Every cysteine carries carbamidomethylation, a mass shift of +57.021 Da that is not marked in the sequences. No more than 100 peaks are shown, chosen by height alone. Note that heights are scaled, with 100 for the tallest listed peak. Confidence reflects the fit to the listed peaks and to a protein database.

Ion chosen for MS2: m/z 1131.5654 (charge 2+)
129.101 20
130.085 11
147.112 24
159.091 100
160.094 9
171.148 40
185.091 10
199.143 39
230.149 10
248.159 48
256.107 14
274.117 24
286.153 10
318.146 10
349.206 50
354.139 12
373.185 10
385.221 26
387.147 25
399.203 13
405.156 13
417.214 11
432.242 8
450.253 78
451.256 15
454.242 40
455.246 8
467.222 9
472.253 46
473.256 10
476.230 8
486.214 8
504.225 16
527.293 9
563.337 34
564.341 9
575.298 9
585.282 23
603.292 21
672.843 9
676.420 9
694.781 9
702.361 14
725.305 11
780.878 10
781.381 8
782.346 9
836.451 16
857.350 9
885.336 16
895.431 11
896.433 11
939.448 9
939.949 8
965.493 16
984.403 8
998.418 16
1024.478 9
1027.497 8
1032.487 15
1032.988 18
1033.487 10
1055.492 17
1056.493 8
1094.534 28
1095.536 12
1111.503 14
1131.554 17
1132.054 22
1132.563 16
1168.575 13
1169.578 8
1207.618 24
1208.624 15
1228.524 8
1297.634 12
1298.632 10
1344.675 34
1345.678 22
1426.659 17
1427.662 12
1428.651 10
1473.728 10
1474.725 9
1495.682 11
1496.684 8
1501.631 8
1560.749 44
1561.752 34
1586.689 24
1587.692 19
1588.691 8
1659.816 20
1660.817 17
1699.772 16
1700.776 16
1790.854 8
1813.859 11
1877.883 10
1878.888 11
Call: VVWSMVSEHLEECIITTTK, probability 0.99
Modifications: only the fixed ones | Chemical formula: C99H160N24O32S2 | Monoisotopic mass: 2261.1072 Da | Error: +4.0 ppm | Matched intensity: 85% | Bond coverage: 17 of 18 | Source protein: Titin (TTN, Q8WZ42) | Location: 27938-27956 | Taxon: Homo sapiens | Precursor neutral mass: 2261.116 Da
Interpreted peaks: 129.10 y1-H2O, 130.09 y1-NH3, 147.11 y1, 159.09 W immonium, 160.09 W immonium isotope, 171.15 a2, 199.14 b2, 230.15 y2-H2O, 248.16 y2, 256.11 int. WS-H2O, 274.12 int. WS, 286.15 int. VW, 318.15 int. SMV, 349.21 y3, 354.14 int. SEH, 373.19 int. VWS, 385.22 b3, 387.15 int. WSM-H2O, 405.16 int. WSM, 432.24 y4-H2O, 450.25 y4, 451.26 y4 isotope, 454.24 b4-H2O, 455.25 b4-H2O isotope, 467.22 int. SEHL, 472.25 b4, 473.26 b4 isotope, 504.23 int. VWSM, 563.34 y5, 564.34 y5 isotope, 575.30 a5, 585.28 b5-H2O, 603.29 b5, 672.84 y11^2+, 676.42 y6, 702.36 b6, 780.88 y13^2+, 781.38 y13^2+ isotope, 836.45 y7, 939.45 y16^2+, 939.95 y16^2+ isotope, 965.49 y8, 1027.50 a9, 1032.49 y17^2+, 1032.99 y17^2+ isotope, 1033.49 y17^2+ 2nd isotope, 1055.49 b9, 1056.49 b9 isotope, 1094.53 y9, 1095.54 y9 isotope, 1131.55 parent^2+, 1132.05 parent^2+ isotope, 1132.56 parent^2+ 2nd isotope, 1168.58 b10, 1169.58 b10 isotope, 1207.62 y10, 1208.62 y10 isotope, 1344.68 y11, 1345.68 y11 isotope, 1426.66 b12, 1427.66 b12 isotope, 1473.73 y12, 1474.73 y12 isotope, 1560.75 y13, 1561.75 y13 isotope, 1586.69 b13, 1587.69 b13 isotope, 1588.69 b13 2nd isotope, 1659.82 y14, 1660.82 y14 isotope, 1699.77 b14, 1700.78 b14 isotope, 1790.85 y15, 1877.88 y16, 1878.89 y16 isotope

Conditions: Sample from Homo sapiens. Experimental condition: clinical group: histologically normal; time: fetal; material: heart; extract: basic reversed-phase peptide fractionation; method: basic reversed-phase fractionation, LTQ Orbitrap Elite; fraction: 19. The proteins underwent trypsin digestion. Fragmentation technique: HCD.